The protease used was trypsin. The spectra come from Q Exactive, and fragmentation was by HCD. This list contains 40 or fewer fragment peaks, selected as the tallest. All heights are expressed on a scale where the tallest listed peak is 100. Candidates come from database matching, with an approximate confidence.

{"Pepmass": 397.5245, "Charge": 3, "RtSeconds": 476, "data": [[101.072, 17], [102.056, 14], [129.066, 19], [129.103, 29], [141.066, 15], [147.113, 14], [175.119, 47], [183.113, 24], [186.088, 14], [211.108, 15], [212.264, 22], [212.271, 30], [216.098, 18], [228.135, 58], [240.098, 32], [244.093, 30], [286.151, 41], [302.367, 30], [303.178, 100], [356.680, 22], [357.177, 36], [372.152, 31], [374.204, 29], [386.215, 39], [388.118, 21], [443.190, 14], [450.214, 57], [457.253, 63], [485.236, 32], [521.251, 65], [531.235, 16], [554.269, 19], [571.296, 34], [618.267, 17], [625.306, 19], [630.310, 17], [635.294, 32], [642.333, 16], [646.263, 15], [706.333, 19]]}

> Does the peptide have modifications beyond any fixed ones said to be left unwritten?
Yes, list oxidation on M8.

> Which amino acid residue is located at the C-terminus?
R, arginine.

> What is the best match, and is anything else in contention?
INEQANAM[Oxidation]QR
Match probability: 99%
Next best: -

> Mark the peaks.
101.072 imm(Q) | 102.056 imm(E) | 175.119 y1 | 186.088 AN internal | 211.108 b2-NH3 | 216.098 NE-CO internal | 228.135 b2 | 244.093 NE internal | 286.151 y2-NH3 | 303.178 y2 | 357.177 b3 | 372.152 NEQ internal | 386.215 y3-CH4SO | 443.190 NEQA internal | 450.214 y3 | 457.253 y4-CH4SO | 485.236 b4 | 521.251 y4 | 571.296 y5-CH4SO | 618.267 y5-NH3 | 635.294 y5 | 642.333 y6-CH4SO | 706.333 y6

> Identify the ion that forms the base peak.
The peak at m/z 303.178 is the ion y2, which here means the last 2 residues (QR), charge 1+.